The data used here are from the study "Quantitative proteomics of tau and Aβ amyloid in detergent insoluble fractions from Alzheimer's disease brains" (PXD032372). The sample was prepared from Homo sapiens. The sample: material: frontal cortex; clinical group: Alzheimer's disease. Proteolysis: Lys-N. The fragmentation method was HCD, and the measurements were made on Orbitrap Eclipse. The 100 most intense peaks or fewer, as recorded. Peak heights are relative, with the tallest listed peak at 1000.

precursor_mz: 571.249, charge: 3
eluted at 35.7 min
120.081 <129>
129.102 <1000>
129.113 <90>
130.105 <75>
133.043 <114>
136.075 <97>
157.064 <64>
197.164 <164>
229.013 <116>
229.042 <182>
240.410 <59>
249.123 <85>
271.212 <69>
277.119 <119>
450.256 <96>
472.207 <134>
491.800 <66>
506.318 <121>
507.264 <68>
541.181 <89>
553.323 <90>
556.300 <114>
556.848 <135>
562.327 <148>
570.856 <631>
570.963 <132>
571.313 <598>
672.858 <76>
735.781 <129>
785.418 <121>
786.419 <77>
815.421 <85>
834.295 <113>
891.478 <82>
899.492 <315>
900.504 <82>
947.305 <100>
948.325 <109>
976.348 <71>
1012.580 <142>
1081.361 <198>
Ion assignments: 472.207: y3 +HRC[Carbamidomethyl]; 834.295: y6 +C[Carbamidomethyl]SD; 1081.361: y8 +SC[Carbamidomethyl]; 541.181: y8(2+); 735.781: y11(2+) +FEI; 120.081: immonium F; 129.113: immonium R; 133.043: immonium C(cam)
Interpretation: KIFEISC[Carbamidomethyl]C[Carbamidomethyl]SDHRC[Carbamidomethyl]
Estimated confidence: 90%
PTMs: carbamidomethylation on C7, carbamidomethylation on C8 and carbamidomethylation on C13 | Formula: C69H110N22O23S3 | Share of listed intensity explained: 15% | Cleavages seen: 4 of 12 | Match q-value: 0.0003 | Measured neutral mass: 1710.725 Da | Residues whose order the peaks leave open: K1-I2, F3-I5, S6-C7, C8-D10, H11-C13